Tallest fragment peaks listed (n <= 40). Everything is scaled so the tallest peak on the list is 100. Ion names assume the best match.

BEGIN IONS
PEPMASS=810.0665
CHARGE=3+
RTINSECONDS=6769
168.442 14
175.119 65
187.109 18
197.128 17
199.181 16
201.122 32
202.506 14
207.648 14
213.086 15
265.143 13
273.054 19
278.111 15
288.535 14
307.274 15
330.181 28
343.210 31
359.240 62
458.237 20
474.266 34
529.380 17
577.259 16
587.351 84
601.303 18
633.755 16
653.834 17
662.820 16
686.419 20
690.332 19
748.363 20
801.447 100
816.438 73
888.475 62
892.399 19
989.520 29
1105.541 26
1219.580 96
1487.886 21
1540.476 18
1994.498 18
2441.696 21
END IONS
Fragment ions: y1 +R 175.119, y3 +AL 359.240, y4 +D 474.266, y5 +I 587.351, y6 +V 686.419, y7 +D 801.447, y8 +S 888.475, y9 +T 989.520, y11 +DD 1219.580, b2 +LS 201.122, y20-H2O++ 1105.541, b3-H2O 330.181, b6-H2O 690.332, int(SV) 187.109
Proposed peptides:
- LSFMTQTTLSVDDTSDVIDALR	90%
Calculated mass: 2427.1839 Da | Cleavages seen: 10 of 21 | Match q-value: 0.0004 | Neutral mass: 2427.178 Da | Order not shown by the fragments: L1-S2, F3-V11, A20-L21

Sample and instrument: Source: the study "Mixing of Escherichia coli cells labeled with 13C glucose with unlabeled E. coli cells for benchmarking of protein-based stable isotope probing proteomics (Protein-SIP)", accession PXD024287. Material from Escherichia coli was analysed. Sample conditions: strain: K-12; material: cell pellet; medium: M9 minimal medium with glucose. The peptides result from digestion with trypsin. Tandem mass spectra were obtained on Q Exactive Plus by means of HCD fragmentation.